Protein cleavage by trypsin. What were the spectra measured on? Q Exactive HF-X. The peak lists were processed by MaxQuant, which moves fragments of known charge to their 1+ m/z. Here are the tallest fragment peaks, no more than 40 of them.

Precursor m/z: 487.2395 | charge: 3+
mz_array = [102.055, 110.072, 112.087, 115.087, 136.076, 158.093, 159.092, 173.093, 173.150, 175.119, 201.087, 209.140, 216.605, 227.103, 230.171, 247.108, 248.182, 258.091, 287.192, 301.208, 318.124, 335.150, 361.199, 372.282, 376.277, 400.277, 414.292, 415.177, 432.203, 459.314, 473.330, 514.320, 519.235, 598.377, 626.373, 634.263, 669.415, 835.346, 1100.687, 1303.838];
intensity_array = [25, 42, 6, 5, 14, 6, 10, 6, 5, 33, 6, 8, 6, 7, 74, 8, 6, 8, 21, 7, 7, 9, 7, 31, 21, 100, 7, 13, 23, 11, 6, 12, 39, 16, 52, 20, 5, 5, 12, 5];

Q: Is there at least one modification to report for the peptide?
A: Yes: a TMT 6/10/11-plex tag on the N-terminus and carbamidomethylation on C10.

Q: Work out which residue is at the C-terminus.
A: Arginine (R).

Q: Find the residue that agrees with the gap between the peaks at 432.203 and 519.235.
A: Subtraction gives 87.032, which matches the residue mass of serine (S) (87.032).

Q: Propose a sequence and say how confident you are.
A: [TMT6plex]-GLPEAEDSPC[Carbamidomethyl]R
Confidence: confident

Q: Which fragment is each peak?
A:
y1: 175.119
y2: 335.150
y3: 432.203
y3²⁺: 216.605
y4: 519.235
y5: 634.263
b1: 287.192
b2: 400.277
b4: 626.373
y1-NH3: 158.093
y2-NH3: 318.124
y3-NH3: 415.177
a2: 372.282
a4: 598.377
EA-CO internal: 173.093
EA internal: 201.087
PE internal: 227.103
PC[Carbamidomethyl] internal: 258.091
imm. E: 102.055
imm. R-NH3: 112.087
cleaved tag: 230.171

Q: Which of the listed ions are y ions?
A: y1, y2, y3, y4 and y5.

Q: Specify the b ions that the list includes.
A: b1, b2 and b4.